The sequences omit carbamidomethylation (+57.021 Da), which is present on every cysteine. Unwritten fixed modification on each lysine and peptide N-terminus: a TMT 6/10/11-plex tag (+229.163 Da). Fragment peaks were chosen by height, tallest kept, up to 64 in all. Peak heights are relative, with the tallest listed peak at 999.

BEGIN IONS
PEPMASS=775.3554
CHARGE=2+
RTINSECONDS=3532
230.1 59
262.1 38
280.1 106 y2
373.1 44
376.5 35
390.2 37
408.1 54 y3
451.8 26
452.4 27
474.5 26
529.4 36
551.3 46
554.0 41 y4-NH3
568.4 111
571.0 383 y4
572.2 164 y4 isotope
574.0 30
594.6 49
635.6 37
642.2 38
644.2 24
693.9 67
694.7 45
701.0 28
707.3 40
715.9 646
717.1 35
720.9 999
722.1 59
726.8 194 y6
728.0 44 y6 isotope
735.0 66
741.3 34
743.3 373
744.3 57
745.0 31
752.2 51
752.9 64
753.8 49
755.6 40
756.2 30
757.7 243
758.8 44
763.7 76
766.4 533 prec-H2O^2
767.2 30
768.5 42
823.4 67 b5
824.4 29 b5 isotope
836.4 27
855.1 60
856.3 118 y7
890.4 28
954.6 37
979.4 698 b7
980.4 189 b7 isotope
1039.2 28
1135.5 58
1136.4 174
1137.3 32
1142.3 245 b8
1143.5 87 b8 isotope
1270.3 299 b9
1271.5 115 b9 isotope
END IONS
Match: AETYEGVYQCT (confidence 98%)
Elemental formula: C64[13C]4H101N14[15N]O24S
Calculated mass: 1548.6969 Da
Matched intensity: 44%
Bond coverage: 5 of 10
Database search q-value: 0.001
Order taken from the database: A1-Y4, G6-V7, C10-T11

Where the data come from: Species in the dataset: Homo sapiens and Mus musculus. Conditions of this sample: material: hippocampus; tmt channels: Ubqln2 knockout and wild type littermates mixed; method: TMT10-plex SPS-MS3, Orbitrap Fusion; fraction: 6. Cleaved with trypsin. Fragmentation was carried out by CID. Fragment m/z values are accurate only to about 0.5.